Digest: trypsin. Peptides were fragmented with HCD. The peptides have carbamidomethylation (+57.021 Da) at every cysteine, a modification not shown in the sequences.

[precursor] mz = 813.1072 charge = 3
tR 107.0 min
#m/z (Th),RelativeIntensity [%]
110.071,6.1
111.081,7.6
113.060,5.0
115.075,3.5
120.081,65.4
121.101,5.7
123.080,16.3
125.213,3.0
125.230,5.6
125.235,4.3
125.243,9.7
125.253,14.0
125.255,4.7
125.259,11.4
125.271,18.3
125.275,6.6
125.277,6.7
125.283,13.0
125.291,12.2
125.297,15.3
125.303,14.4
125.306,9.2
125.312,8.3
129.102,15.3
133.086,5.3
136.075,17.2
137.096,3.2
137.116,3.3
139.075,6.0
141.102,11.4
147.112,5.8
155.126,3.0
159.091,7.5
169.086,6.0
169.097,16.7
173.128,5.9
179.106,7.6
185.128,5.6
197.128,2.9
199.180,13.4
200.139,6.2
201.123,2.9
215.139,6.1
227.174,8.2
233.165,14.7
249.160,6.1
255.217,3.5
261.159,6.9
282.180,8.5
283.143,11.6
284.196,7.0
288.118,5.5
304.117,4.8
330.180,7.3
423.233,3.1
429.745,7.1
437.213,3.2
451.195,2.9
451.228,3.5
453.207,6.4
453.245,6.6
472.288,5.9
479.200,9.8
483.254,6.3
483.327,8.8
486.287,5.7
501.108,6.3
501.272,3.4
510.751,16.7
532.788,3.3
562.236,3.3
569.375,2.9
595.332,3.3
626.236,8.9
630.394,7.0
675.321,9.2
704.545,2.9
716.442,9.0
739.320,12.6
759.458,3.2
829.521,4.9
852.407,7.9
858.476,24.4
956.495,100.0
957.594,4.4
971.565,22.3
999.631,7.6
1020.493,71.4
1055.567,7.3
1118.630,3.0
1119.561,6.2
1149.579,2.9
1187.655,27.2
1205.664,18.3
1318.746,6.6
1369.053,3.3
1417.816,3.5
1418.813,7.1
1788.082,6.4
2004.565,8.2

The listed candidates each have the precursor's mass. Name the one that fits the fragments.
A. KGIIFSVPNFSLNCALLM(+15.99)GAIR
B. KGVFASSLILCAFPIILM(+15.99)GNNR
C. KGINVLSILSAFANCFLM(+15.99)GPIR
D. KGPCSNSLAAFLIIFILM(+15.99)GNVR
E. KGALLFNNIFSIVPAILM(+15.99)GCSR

Answer: E
Looking at matched b and y ions, we get 0 for A, 0 for B, 0 for C, 0 for D and 17 for E.

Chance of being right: 0.99
Interpreted peaks: y4 at 479.200, y5 at 626.236, y6 at 739.320, y7 at 852.407, y9 at 1020.493, y9^2+ at 510.751, y10 at 1119.561, b5 at 483.327, b6 at 630.394, b8 at 858.476, b8^2+ at 429.745, b9 at 971.565, b9^2+ at 486.287, b10 at 1118.630, b11 at 1205.664, b12 at 1318.746, b13 at 1417.816, y5-CH4SO at 562.236, y6-CH4SO at 675.321, y9-CH4SO at 956.495, y10-CH4SO at 1055.567, b2-NH3 at 169.097, b3-H2O^2+ at 120.081, b5-H2O^2+ at 233.165, b11-H2O at 1187.655, int. PAI at 282.180